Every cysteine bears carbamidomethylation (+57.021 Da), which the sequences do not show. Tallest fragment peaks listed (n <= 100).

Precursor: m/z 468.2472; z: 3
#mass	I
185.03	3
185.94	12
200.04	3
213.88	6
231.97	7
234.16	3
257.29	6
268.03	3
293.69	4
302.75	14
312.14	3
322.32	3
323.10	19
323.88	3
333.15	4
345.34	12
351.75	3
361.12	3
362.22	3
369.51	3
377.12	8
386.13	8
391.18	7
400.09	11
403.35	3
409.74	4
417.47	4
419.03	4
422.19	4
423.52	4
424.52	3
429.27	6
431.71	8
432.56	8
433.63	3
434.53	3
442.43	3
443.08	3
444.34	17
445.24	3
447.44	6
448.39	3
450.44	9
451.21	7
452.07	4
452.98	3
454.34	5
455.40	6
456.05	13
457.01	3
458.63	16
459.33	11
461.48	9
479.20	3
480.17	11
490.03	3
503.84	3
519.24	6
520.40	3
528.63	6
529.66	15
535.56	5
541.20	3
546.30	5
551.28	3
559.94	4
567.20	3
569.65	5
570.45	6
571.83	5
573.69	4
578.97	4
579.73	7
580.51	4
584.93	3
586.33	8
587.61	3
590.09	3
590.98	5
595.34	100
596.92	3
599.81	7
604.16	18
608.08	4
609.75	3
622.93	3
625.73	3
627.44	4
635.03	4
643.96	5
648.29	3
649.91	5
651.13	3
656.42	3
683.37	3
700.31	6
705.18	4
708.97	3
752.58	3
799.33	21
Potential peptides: {"NVARDSGVCVVAR": "99%"}
Formula: C56H99N21O19S
Theoretical neutral mass: 1401.7147 Da
Error: +3.6 ppm
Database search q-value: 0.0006
Precursor neutral mass: 1401.720 Da
Order not fixed by the main ion series: N1-V2, A3-G7, V11-R13
Peak annotations: 595.34 is y11^2; 799.33 is b8; 604.16 is y5; 444.34 is y4; 529.66 is b10^2; 302.75 is y5^2; 345.34 is y3; 400.09 is b8^2; 480.17 is b9^2; 700.31 is b7; 445.24 is y4 13C

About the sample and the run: The proteins underwent trypsin digestion. MS/MS on LTQ Orbitrap, fragmentation by CID. Expect fragment mass errors of up to 0.5 m/z.